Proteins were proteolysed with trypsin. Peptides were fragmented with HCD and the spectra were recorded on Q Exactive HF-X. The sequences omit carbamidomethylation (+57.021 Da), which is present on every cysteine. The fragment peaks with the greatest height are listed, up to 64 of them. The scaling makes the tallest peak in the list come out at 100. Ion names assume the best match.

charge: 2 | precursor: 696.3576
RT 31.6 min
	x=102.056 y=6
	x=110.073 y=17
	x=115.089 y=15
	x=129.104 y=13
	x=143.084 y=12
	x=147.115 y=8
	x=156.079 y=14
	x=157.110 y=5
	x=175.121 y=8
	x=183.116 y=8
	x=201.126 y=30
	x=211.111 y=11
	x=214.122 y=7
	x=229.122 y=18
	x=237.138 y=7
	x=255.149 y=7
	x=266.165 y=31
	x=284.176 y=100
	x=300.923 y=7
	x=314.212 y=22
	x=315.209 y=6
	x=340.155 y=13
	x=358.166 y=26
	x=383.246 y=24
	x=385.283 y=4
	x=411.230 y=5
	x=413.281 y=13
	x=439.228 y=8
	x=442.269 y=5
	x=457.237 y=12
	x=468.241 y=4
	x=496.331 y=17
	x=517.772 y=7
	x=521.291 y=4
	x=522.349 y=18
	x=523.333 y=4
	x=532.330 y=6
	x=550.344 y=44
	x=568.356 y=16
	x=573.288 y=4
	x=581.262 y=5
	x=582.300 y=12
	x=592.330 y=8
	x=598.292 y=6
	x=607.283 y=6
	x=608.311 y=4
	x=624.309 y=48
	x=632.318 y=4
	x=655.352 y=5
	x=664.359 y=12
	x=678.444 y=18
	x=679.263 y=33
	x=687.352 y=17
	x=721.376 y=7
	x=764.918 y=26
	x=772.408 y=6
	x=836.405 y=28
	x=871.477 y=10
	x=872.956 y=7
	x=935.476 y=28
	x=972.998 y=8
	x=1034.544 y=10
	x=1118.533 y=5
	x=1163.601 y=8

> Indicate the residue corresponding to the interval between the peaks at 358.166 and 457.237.
Peak-to-peak difference 99.071; matches valine (V), residue mass 99.068.

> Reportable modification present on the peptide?
Affirmative: oxidation on M10.

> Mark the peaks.
* 175.121 = y_1 +R
* 521.291 = y_4 +AM[Oxidation]K
* 592.330 = y_5 +A
* 721.376 = y_6 +E
* 836.405 = y_7 +D
* 935.476 = y_8 +V
* 468.241 = y_8^2
* 1034.544 = y_9 +V
* 517.772 = y_9^2
* 582.300 = y_10^2 +E
* 229.122 = b_2 +EV
* 358.166 = b_3 +E
* 457.237 = b_4 +V
* 157.110 = y_1-H2O
* 772.408 = y_7-CH4SO
* 871.477 = y_8-CH4SO
* 573.288 = y_10-H2O^2
* 211.111 = b_2-H2O
* 340.155 = b_3-H2O
* 439.228 = b_4-H2O
* 102.056 = a_1
* 201.126 = a_2
* 664.359 = prec-CH4SO^2
* 687.352 = prec-H2O^2

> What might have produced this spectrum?
EVEVVDEAAM[Oxidation]KR - very strong, 99%

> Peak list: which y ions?
y1, y4, y5, y6, y7, y8, y9 and y10.

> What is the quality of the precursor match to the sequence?
Expected m/z 696.3454; deviation +17.5 ppm.

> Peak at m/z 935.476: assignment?
The peak at m/z 935.476 is the ion y_8, which here means the last 8 residues (VDEAAMKR), charge 1+.

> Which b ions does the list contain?
b2, b3 and b4.